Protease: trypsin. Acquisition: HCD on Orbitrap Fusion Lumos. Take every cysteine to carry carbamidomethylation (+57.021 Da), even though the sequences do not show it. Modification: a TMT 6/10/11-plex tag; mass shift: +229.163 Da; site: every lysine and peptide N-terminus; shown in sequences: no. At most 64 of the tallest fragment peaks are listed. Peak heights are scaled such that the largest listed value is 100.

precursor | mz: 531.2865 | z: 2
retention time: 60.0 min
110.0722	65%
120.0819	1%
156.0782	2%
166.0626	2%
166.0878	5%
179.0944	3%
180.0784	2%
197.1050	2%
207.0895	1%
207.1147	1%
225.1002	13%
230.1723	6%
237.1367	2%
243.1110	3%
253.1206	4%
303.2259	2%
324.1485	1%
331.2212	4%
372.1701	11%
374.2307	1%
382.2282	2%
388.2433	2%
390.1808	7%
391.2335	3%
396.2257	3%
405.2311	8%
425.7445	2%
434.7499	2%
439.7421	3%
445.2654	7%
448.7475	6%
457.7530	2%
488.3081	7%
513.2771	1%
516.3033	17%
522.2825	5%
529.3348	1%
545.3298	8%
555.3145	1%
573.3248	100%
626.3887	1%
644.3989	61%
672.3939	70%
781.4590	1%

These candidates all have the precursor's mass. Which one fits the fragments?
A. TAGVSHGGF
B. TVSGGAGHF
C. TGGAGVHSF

Choice C, TGGAGVHSF. Matches among the b and y ions: 3 for A, 3 for B and 11 for C.

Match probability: 0.99
Labelled peaks: 573.3248 is b5 | 672.3939 is b6 | 110.0722 is imm. H | 644.3989 is a6 | 516.3033 is b4 | 225.1002 is HS internal | 372.1701 is y3-H2O | 405.2311 is b7++ | 545.3298 is a5 | 445.2654 is b3 | 488.3081 is a4 | 390.1808 is y3 | 448.7475 is b8++ | 230.1723 is cleaved tag | 522.2825 is parent-H2O++ | 166.0878 is y1 | 253.1206 is y2 | 331.2212 is b1 | 396.2257 is b7-H2O++ | 439.7421 is b8-H2O++ | 243.1110 is GGAG internal | 388.2433 is b2 | 197.1050 is HS-CO internal | 303.2259 is a1 | 237.1367 is VH internal | 207.0895 is HS-H2O internal | 555.3145 is b5-H2O | 120.0819 is imm. F